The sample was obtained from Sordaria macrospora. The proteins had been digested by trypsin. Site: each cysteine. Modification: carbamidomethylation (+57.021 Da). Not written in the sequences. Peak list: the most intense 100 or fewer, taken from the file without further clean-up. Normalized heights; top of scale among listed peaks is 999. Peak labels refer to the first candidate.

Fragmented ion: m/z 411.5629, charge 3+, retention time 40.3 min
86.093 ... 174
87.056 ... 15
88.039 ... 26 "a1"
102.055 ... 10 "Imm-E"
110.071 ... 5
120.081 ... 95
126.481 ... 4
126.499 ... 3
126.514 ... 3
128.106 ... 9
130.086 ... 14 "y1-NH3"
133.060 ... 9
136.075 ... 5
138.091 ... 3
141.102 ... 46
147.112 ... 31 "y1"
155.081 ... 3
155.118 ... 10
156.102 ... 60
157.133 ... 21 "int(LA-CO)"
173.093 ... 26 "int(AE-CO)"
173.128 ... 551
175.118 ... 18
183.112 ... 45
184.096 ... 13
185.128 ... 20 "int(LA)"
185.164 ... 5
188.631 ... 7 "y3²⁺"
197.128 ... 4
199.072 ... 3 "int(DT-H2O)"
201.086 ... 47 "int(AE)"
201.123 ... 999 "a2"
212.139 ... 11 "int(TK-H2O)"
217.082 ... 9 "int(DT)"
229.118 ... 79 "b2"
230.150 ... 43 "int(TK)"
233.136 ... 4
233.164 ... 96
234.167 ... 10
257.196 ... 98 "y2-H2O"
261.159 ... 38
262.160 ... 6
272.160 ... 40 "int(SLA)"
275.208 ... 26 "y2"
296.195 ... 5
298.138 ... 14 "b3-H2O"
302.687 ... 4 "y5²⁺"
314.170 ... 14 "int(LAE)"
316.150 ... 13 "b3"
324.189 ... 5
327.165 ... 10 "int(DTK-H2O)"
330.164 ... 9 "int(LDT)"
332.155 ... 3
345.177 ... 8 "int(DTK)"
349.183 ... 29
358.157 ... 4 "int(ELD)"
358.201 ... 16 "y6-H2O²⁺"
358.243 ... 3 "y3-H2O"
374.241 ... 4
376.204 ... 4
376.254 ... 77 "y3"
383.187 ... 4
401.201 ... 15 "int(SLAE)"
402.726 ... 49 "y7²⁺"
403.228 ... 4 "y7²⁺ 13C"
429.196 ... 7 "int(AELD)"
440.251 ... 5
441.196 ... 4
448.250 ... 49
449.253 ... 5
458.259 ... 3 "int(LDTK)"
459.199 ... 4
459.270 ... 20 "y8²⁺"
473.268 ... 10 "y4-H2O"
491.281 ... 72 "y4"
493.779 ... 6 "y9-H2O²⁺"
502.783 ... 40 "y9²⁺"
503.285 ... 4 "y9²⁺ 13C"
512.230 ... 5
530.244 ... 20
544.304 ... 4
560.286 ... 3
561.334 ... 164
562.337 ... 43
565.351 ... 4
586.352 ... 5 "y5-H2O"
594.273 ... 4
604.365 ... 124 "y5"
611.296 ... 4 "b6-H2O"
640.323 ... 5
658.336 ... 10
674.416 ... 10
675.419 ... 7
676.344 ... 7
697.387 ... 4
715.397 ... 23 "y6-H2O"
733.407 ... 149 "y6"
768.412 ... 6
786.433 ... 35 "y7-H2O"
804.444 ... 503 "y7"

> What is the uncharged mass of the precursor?
1231.667 Da, calculated as (m/z − 1.00728) × 3.

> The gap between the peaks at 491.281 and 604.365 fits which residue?
gap=113.084; residue=leucine or isoleucine (L/I); residue mass=113.084

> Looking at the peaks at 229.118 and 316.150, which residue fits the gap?
The match is serine (S): gap 87.032, residue mass 87.032.

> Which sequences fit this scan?
1) DISLAELDTKK	99%

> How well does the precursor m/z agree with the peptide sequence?
The calculated value is m/z 411.5626, and the resulting error is +0.7 ppm.